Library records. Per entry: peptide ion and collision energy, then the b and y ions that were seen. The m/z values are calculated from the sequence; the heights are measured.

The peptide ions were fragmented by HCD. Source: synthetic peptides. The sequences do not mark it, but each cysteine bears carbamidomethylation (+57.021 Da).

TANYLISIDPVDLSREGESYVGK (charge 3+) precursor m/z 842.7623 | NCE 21
147.113 1 y1
173.092 7 b2
204.134 1 y2
277.153 1 y5^2+
287.135 13 b3
450.198 20 b4
553.298 1 y5
563.282 27 b5
612.815 1 y11^2+
676.366 16 b6
763.398 4 b7
768.389 17 y14^2+
825.902 31 y15^2+
876.483 1 b8
882.444 24 y16^2+
925.960 100 y17^2+
982.502 91 y18^2+
987.494 1 b18^2+
991.509 1 b9
1039.044 44 y19^2+
1112.542 1 b20^2+
1120.576 12 y20^2+
1177.597 8 y21^2+
1224.622 1 y11
1535.770 1 y14

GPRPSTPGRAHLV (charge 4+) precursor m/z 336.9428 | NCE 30
118.086 35 y1
155.081 9 b2
156.095 24 b3^2+
231.170 34 y2
250.485 8 y7^3+
311.183 93 b3
326.698 8 y6^2+
345.530 7 y10^3+
368.229 19 y3
375.224 100 y7^2+
397.563 20 y11^3+
408.235 10 b4
425.748 15 y8^2+
429.914 13 y12^3+
439.266 11 y4
453.749 22 b9^2+
489.267 9 b10^2+
495.267 60 b5
557.797 29 b11^2+
595.367 5 y5
596.315 14 b6
652.389 21 y6
749.442 43 y7

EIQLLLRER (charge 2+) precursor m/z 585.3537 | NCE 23
175.119 66 y1
371.193 17 b3
464.290 12 y7^2+
484.277 16 b4
520.832 100 y8^2+
995.588 59 b8

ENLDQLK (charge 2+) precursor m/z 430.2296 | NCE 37
147.113 100 y1
244.093 99 b2
260.197 74 y2
357.177 52 b3
388.255 30 y3
503.282 98 y4
616.366 38 y5
730.409 7 y6

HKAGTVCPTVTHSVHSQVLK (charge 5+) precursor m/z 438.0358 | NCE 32
147.113 100 y1
244.166 10 y4^2+
260.197 63 y2
266.161 51 b2
297.672 20 b6^2+
318.160 19 b9^3+
337.198 8 b3
356.211 53 y6^2+
359.265 26 y3
377.687 63 b7^2+
394.220 13 b4
426.213 10 b8^2+
449.261 21 y8^2+
476.737 21 b9^2+
478.268 76 y13^3+
495.267 43 b5
517.791 74 y9^2+
526.271 19 b10^2+
531.612 17 y14^3+
538.272 37 b15^3+
568.315 76 y10^2+
574.356 65 y5
594.336 40 b6
617.849 40 y11^2+
668.373 75 y12^2+
711.415 60 y6
716.899 26 y13^2+
754.366 21 b7
810.483 29 y7
897.515 64 y8
1034.574 13 y9

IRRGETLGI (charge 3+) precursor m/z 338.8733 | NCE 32
132.102 88 y1
189.123 23 y2
213.650 5 b3^2+
306.682 70 b5^2+
357.206 100 b6^2+
413.748 28 b7^2+
442.259 64 b8^2+
713.405 8 b6

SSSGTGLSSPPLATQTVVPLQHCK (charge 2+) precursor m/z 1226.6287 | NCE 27
307.143 7 y2
420.173 1 b5
444.202 12 y3
477.194 2 b6
572.261 15 y4
590.278 7 b7
677.310 5 b8
685.345 2 y5
691.366 1 y12^2+
764.342 9 b9
782.398 100 y6
796.435 1 y14^2+
844.961 63 y15^2+
861.395 2 b10
881.466 27 y7
888.477 6 y16^2+
931.993 5 y17^2+
980.535 5 y8
988.535 2 y18^2+
1017.046 4 y19^2+
1067.570 2 y20^2+
1071.532 5 b12
1073.561 1 b22^2+
1081.582 9 y9
1096.081 4 y21^2+
1139.597 4 y22^2+
1142.569 5 b13
1153.576 1 b23^2+
1183.113 1 y23^2+
1209.641 10 y10
1243.616 2 b14
1310.688 13 y11
1371.675 2 b15
1381.726 8 y12
1472.723 1 b16
1494.810 1 y13
1571.791 3 b17
1591.862 7 y14
1670.859 11 b18
1688.915 34 y15
1775.947 7 y16
1862.979 7 y17
1976.063 1 y18

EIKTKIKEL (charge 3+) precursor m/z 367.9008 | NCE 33
132.102 74 y1
243.134 60 b2
251.665 5 y4^2+
261.145 7 y2
315.713 5 y5^2+
357.231 3 b6^2+
366.237 9 y6^2+
371.229 60 b3
389.239 100 y3
421.279 22 b7^2+
430.284 24 y7^2+
472.277 8 b4
485.800 72 b8^2+
502.324 41 y4
600.372 27 b5
630.419 17 y5
713.456 9 b6
731.466 22 y6
859.561 5 y7

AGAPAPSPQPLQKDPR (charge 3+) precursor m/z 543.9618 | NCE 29
129.066 7 b2
175.119 3 y1
200.103 5 b3
272.172 100 y2
297.156 4 b4
368.193 4 b5
427.248 1 y7^2+
539.804 10 y9^2+
583.320 3 y10^2+
631.846 26 y11^2+
643.352 2 y5
649.330 1 b8
667.365 6 y12^2+
715.891 10 y13^2+
779.920 1 y15^2+
853.489 6 y7
1078.600 3 y9
1165.632 1 y10
1262.685 1 y11

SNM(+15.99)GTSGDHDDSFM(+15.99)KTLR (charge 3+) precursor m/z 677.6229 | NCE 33
175.119 26 y1
202.082 53 b2
288.203 11 y2
332.694 6 y5^2+
349.118 13 b3
389.251 22 y3
406.228 4 y6^2+
449.744 20 y7^2+
507.258 10 y8^2+
517.346 30 y4
564.771 7 y9^2+
633.301 49 y10^2+
664.381 14 y5
690.814 8 y11^2+
719.325 27 y12^2+
762.841 64 y13^2+
811.449 8 y6
813.365 21 y14^2+
841.876 100 y15^2+
898.482 19 y7
915.393 22 y16^2+
1013.508 21 y8
1128.535 21 y9
1265.594 5 y10